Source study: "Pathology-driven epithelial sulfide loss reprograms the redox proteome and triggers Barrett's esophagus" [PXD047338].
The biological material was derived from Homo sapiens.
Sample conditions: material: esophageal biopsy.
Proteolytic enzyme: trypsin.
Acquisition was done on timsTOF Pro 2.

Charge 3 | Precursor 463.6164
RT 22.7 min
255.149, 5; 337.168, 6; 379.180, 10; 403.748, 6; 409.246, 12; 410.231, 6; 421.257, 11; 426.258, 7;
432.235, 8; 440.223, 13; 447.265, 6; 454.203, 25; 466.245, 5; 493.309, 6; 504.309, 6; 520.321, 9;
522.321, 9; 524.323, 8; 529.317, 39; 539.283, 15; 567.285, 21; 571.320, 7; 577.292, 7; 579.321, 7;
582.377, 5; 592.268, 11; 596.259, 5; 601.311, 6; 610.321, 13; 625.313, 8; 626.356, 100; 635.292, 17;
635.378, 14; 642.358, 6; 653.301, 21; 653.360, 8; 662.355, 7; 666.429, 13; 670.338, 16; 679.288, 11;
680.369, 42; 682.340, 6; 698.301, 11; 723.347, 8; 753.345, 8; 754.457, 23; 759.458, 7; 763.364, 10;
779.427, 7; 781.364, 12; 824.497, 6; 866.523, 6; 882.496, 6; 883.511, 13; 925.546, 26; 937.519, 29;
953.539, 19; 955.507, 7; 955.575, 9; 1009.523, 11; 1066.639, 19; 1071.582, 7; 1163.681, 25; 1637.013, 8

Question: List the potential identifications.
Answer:
* KPPLAQKPSVAPR [secure]

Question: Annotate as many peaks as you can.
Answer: {"255.149": "y2-NH3", "529.317": "y5", "626.356": "y6", "635.378": "b6", "754.457": "y7", "882.496": "y8", "953.539": "y9", "1066.639": "y10", "1163.681": "y11"}
Probable co-eluting peptide: TGTHGLLVK, charge 2, m/z 463.28; its peaks: b5 454.203, b6 567.285, y6 666.429, b7 680.369, y8 824.497